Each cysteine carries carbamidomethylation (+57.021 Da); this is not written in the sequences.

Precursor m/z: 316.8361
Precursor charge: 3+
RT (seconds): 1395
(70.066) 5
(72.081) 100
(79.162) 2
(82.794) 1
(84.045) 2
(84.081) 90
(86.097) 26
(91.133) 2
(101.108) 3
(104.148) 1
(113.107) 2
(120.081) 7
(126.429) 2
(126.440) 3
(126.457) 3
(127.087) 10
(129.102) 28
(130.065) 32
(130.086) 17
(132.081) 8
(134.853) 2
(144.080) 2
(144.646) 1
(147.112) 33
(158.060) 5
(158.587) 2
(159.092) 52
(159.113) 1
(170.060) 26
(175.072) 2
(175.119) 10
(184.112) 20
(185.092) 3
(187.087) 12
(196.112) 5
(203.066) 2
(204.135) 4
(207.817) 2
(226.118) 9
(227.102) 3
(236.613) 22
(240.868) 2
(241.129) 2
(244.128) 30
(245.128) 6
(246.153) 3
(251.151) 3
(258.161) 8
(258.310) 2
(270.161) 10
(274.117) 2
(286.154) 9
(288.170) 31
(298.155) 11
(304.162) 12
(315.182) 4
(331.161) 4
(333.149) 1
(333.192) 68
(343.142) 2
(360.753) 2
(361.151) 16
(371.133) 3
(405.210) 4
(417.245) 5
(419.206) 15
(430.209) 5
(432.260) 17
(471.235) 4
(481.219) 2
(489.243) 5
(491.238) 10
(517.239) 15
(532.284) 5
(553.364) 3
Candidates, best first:
1. KDSWVWK (98%)
Calculated monoisotopic mass: 947.4865 Da; Precursor error: -0.0 ppm; Matched intensity: 57%; Bonds covered: 5 of 6; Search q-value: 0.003; Neutral mass: 947.486 Da
Explained peaks: 147.11 -> y1; 333.19 -> y2; 432.26 -> y3; 244.13 -> b2; 331.16 -> b3; 517.24 -> b4; 129.10 -> y1-H2O; 130.09 -> y1-NH3; 315.18 -> y2-H2O; 158.59 -> y2-NH3++; 226.12 -> b2-H2O; 227.10 -> b2-NH3; 101.11 -> a1; 489.24 -> a4; 175.07 -> DS-CO internal; 203.07 -> DS internal; 258.16 -> WV-CO internal; 274.12 -> SW internal; 286.15 -> WV internal; 72.08 -> V immonium; 84.08 -> K-NH3 immonium; 159.09 -> W immonium

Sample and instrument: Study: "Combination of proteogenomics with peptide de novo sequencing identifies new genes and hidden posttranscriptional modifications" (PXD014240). Organism of origin: Sordaria macrospora. Conditions of this sample: strain: R19027 (wild type); genotype: wild type; genome: PRJNA391581; material: mycelium; time: 7 days; medium: BMM liquid medium; method: trypsin digestion, pH 8. Protease used: trypsin.